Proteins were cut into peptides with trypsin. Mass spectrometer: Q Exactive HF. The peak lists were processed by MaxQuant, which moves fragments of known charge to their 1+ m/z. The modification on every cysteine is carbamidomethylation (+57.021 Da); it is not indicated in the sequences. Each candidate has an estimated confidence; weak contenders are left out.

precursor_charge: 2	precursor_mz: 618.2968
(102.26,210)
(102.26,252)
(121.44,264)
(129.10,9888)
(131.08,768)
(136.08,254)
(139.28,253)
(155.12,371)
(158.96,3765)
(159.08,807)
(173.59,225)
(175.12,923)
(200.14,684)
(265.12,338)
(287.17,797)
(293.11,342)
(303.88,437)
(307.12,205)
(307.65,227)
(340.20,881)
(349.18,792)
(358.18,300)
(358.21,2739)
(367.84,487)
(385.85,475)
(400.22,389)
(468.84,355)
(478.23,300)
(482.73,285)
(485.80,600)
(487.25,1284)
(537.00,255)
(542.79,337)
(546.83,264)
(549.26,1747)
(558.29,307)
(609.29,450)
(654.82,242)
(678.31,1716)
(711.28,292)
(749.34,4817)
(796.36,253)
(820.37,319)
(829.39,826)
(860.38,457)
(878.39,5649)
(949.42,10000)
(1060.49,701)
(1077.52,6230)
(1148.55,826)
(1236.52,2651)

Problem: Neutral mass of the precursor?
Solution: The value is 1234.579 Da, the product of (m/z − 1.00728) and 2.

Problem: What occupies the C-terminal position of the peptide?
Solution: Arginine, symbol R.

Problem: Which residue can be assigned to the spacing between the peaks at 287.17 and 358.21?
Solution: For a gap of 71.04, the match is alanine (A), with residue mass 71.04.

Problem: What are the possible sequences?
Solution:
#1 SAKAEAEAESSR - high

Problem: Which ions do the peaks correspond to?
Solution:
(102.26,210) ?
(102.26,252) ?
(121.44,264) ?
(129.10,9888) ?
(131.08,768) a2
(136.08,254) ?
(139.28,253) ?
(155.12,371) ?
(158.96,3765) ?
(159.08,807) b2
(173.59,225) ?
(175.12,923) y1
(200.14,684) int AK
(265.12,338) ?
(287.17,797) b3
(293.11,342) ?
(303.88,437) ?
(307.12,205) ?
(307.65,227) ?
(340.20,881) b4-H2O
(349.18,792) y3
(358.18,300) ?
(358.21,2739) b4
(367.84,487) ?
(385.85,475) ?
(400.22,389) int AKAE
(468.84,355) ?
(478.23,300) y4
(482.73,285) ?
(485.80,600) ?
(487.25,1284) b5
(537.00,255) ?
(542.79,337) ?
(546.83,264) ?
(549.26,1747) y5
(558.29,307) b6
(609.29,450) precursor-H2O^2+
(654.82,242) ?
(678.31,1716) y6
(711.28,292) ?
(749.34,4817) y7
(796.36,253) ?
(820.37,319) ?
(829.39,826) ?
(860.38,457) y8-H2O
(878.39,5649) y8
(949.42,10000) y9
(1060.49,701) y10-NH3
(1077.52,6230) y10
(1148.55,826) y11
(1236.52,2651) ?